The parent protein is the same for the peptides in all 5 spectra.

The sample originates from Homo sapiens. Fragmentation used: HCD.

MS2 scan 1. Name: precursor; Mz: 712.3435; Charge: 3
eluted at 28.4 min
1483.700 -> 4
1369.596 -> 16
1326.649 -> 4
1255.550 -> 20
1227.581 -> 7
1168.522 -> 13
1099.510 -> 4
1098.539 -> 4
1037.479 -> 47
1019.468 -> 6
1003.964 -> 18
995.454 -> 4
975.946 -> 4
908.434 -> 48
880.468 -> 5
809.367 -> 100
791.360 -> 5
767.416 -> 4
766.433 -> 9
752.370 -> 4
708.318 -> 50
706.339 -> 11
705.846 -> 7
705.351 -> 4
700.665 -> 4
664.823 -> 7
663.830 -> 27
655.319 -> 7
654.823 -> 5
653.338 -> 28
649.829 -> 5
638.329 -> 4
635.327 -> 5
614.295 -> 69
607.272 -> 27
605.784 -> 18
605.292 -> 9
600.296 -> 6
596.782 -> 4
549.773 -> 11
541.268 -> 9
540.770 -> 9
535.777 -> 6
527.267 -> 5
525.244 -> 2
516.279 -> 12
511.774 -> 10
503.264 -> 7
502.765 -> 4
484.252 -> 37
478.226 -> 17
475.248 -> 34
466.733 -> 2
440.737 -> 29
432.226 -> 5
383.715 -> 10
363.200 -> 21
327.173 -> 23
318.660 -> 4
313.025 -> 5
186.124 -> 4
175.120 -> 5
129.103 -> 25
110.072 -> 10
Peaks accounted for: 809.367 -> y7, 614.295 -> b12++, 708.318 -> y6, 908.434 -> y8, 1037.479 -> y9, 484.252 -> b10++, 475.248 -> b10-H2O++, 440.737 -> b9++, 653.338 -> b7, 663.830 -> b13++, 607.272 -> y5, 327.173 -> b7++, 363.200 -> y3, 1255.550 -> y11, 605.784 -> b12-NH3++, 1003.964 -> y19++, 478.226 -> y4, 1369.596 -> y12, 1168.522 -> y10, 516.279 -> b6, 706.339 -> parent-H2O+++, 549.773 -> b11++, 110.072 -> immonium H, 383.715 -> b8++, 605.292 -> b12-H2O++, 541.268 -> b11-H2O++ M+1, 540.770 -> b11-H2O++, 1227.581 -> b12, 705.846 -> b14-NH3++, 655.319 -> b13-NH3++, 1019.468 -> y9-H2O, 880.468 -> b9, 654.823 -> b13-H2O++, 175.120 -> y1, 635.327 -> b7-H2O, 432.226 -> b9-NH3++, 791.360 -> y7-H2O, 1098.539 -> b11, 1326.649 -> b13, 705.351 -> b14-H2O++, 995.454 -> y19-NH3++, 318.660 -> b7-NH3++, 186.124 -> b2
Top hit: KGTSAAHLNSMEVTTEDTSR - near certain

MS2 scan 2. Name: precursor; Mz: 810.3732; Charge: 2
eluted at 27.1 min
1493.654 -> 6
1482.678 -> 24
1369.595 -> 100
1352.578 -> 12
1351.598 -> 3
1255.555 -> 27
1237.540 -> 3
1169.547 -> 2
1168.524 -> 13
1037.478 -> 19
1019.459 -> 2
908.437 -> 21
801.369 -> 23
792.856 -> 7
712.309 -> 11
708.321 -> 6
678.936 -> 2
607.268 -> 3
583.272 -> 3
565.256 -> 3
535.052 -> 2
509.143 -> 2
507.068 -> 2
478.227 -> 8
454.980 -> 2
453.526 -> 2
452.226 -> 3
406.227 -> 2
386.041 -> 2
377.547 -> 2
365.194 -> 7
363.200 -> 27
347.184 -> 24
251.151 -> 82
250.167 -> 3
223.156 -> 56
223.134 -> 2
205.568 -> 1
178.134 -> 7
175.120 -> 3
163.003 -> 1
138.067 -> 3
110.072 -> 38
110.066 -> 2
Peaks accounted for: 1369.595 -> y12, 251.151 -> b2, 223.156 -> a2, 110.072 -> immonium H, 1255.555 -> y11, 363.200 -> y3, 347.184 -> b3-H2O, 1482.678 -> y13, 801.369 -> parent-H2O++, 908.437 -> y8, 1037.478 -> y9, 1168.524 -> y10, 1352.578 -> y12-NH3, 712.309 -> b6, 478.227 -> y4, 365.194 -> b3, 708.321 -> y6, 175.120 -> y1, 565.256 -> b5-H2O, 452.226 -> b4, 1237.540 -> y11-H2O, 607.268 -> y5, 583.272 -> b5, 1019.459 -> y9-H2O
Top hit: HLNSMEVTTEDTSR - near certain

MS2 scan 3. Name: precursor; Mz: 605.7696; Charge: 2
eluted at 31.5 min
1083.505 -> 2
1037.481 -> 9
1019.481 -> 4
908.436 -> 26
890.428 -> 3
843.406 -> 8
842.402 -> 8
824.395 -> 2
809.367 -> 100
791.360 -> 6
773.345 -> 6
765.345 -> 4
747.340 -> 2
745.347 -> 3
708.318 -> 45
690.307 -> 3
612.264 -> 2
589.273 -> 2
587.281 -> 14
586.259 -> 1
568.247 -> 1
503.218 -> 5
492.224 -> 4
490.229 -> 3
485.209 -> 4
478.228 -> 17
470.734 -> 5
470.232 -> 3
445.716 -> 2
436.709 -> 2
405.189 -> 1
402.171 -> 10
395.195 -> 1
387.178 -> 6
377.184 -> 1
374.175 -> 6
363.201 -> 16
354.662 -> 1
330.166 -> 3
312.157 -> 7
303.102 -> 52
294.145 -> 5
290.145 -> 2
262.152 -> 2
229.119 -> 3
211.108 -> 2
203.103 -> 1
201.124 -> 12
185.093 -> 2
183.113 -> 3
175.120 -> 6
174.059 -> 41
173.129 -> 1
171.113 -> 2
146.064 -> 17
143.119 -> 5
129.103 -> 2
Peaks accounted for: 809.367 -> y7, 303.102 -> b2, 708.318 -> y6, 174.059 -> b1, 908.436 -> y8, 146.064 -> a1, 478.228 -> y4, 363.201 -> y3, 201.124 -> VT internal, 402.171 -> b3, 1037.481 -> y9, 312.157 -> EVT-H2O internal, 175.120 -> y1, 374.175 -> a3, 791.360 -> y7-H2O, 503.218 -> b4, 485.209 -> b4-H2O, 183.113 -> VT-H2O internal, 330.166 -> EVT internal, 229.119 -> EV internal, 890.428 -> y8-H2O, 690.307 -> y6-H2O, 211.108 -> EV-H2O internal, 262.152 -> y2, 185.093 -> TT-H2O internal, 445.716 -> y8-H2O++, 586.259 -> b5-H2O, 173.129 -> VT-CO internal, 405.189 -> y7++, 203.103 -> TT internal, 354.662 -> y6++
Top hit: (ac)-MEVTTEDTSR - near certain

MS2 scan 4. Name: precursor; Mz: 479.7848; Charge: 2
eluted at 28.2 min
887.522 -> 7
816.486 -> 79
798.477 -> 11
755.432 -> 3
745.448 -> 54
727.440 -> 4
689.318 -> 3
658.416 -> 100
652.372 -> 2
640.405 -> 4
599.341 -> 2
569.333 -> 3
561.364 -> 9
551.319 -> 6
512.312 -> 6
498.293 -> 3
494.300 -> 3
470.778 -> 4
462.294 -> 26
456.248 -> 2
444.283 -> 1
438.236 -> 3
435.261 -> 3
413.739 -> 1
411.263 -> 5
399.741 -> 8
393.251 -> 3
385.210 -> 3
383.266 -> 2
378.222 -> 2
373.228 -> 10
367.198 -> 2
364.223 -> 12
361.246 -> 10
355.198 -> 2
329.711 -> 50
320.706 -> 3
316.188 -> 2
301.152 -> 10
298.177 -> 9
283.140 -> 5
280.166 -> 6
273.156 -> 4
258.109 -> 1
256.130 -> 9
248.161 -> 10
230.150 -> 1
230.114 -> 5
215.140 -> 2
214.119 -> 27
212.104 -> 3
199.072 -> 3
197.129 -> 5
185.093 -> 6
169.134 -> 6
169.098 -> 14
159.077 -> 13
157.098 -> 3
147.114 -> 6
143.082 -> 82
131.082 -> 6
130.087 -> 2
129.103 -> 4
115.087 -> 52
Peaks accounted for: 658.416 -> y6, 143.082 -> b2, 816.486 -> y8, 745.448 -> y7, 115.087 -> a2, 329.711 -> y6++, 214.119 -> b3, 462.294 -> y4, 159.077 -> AS internal, 364.223 -> y7-H2O++, 798.477 -> y8-H2O, 373.228 -> y7++, 248.161 -> y2, 301.152 -> b4, 361.246 -> y3, 561.364 -> y5, 298.177 -> PVT internal, 256.130 -> ASP internal, 399.741 -> y8-H2O++, 887.522 -> y9, 169.134 -> PV-CO internal, 185.093 -> SP internal, 131.082 -> AS-CO internal, 147.114 -> y1, 280.166 -> PVT-H2O internal, 512.312 -> PVTLT internal, 230.114 -> AAS internal, 197.129 -> PV internal, 411.263 -> PVTL internal, 283.140 -> b4-H2O, 273.156 -> a4, 640.405 -> y6-H2O, 470.778 -> parent-H2O++, 727.440 -> y7-H2O, 129.103 -> y1-H2O, 212.104 -> AAS-H2O internal, 435.261 -> y9-H2O++, 157.098 -> SP-CO internal, 385.210 -> SPVT internal, 320.706 -> y6-H2O++, 316.188 -> TLT internal, 355.198 -> ASPV internal, 130.087 -> y1-NH3, 215.140 -> TL internal, 444.283 -> y4-H2O, 230.150 -> y2-H2O
Top hit: AAASPVTLTK - near certain

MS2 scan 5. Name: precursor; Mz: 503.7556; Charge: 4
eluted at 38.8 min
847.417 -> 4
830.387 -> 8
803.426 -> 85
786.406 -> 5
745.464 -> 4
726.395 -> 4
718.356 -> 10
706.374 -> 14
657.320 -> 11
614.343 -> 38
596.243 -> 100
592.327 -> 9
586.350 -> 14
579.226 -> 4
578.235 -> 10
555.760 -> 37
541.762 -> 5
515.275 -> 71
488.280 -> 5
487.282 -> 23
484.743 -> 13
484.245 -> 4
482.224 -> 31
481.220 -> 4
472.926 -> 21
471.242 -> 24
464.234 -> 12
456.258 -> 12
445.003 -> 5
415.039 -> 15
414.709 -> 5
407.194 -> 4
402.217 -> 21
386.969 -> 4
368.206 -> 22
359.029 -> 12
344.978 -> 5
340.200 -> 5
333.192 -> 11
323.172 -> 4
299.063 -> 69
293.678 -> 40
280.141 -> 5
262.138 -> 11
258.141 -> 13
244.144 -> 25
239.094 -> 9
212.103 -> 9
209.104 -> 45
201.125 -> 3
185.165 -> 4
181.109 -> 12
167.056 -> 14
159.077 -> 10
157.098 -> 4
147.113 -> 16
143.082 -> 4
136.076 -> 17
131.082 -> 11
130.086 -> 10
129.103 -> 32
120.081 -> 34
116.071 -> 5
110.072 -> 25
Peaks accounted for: 596.243 -> b6, 803.426 -> y6, 515.275 -> PRNF internal, 209.104 -> b2, 614.343 -> PRNFV internal, 555.760 -> b10++, 120.081 -> immonium F, 129.103 -> y1-H2O, 482.224 -> b9++, 110.072 -> immonium H, 471.242 -> PNKM internal, 368.206 -> PRN internal, 402.217 -> y6++, 472.926 -> y11+++, 147.113 -> y1, 706.374 -> y5, 464.234 -> y3, 181.109 -> a2, 131.082 -> AS-CO internal, 657.320 -> PNKMW internal, 333.192 -> y2, 130.086 -> y1-NH3, 159.077 -> AS internal, 578.235 -> b6-H2O, 212.103 -> PN internal, 592.327 -> y4, 340.200 -> PNK internal, 786.406 -> y6-NH3, 280.141 -> b3, 143.082 -> AA internal, 481.220 -> b5
Top hit: HAASNDPRNFVPNKMWK - near certain

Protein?
Uncharacterized protein C11orf24 (C11orf24, Q96F05).

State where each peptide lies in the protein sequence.
HAASNDPRNFVPNKMWK (19-35), AAASPVTLTK (58-67), KGTSAAHLNSMEVTTEDTSR (67-86), HLNSMEVTTEDTSR (73-86), MEVTTEDTSR (77-86).

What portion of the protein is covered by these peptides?
They account for 46 of the protein's 449 residues (10%).